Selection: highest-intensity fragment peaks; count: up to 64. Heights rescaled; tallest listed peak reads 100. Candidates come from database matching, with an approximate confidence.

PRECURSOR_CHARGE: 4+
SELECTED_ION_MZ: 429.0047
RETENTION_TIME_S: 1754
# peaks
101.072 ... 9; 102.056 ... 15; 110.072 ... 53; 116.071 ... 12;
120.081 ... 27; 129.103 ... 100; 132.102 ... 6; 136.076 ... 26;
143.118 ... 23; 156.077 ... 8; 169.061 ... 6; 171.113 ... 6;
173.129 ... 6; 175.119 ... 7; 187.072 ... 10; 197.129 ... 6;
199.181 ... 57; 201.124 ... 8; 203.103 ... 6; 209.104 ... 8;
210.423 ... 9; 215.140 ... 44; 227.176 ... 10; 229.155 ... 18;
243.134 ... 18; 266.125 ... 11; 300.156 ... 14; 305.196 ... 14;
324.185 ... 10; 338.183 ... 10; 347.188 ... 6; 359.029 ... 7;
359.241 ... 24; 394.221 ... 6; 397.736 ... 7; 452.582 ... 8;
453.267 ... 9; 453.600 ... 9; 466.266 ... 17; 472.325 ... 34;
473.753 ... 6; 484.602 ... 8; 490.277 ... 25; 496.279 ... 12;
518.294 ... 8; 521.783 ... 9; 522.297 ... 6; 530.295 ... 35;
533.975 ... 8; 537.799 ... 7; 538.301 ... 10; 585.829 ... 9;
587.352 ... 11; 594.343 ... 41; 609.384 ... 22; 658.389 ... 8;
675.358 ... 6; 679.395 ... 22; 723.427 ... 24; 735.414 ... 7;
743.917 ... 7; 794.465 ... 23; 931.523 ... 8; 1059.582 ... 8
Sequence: LLEGIKGAHANHLRAL, 0.99
Calculated mass: 1711.9846 Da | Intensity explained: 62% | Bonds covered: 12 of 15 | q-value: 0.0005 | Neutral mass: 1711.990 Da | Residues whose order the peaks leave open: G4-I5, G7-A8, R14-A15
Annotated peaks:
  132.10 y1
  359.24 y3
  472.33 y4
  609.38 y5
  305.20 y5^2
  723.43 y6
  794.47 y7
  397.74 y7^2
  931.52 y8
  466.27 y8^2
  1059.58 y10
  530.30 y10^2
  594.34 y11^2
  679.40 y13^2
  453.27 y13^3
  743.92 y14^2
  496.28 y14^3
  533.98 y15^3
  227.18 b2
  521.78 y10-NH3^2
  585.83 y11-NH3^2
  199.18 a2
  143.12 internal GI-CO
  169.06 internal EG-H2O
  171.11 internal GI
  187.07 internal EG
  209.10 internal AH
  215.14 internal LE-CO
  243.13 internal LE
  266.13 internal GAH
  300.16 internal LEG
  394.22 internal KGAH
  102.06 Imm-E
  110.07 Imm-H
  453.60 y13^3 13C

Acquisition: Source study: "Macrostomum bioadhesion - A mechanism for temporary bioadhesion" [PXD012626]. Sample organism: Macrostomum lignano. The sample was digested using Lys-N. Peptides were fragmented with HCD and the spectra were recorded on Q Exactive.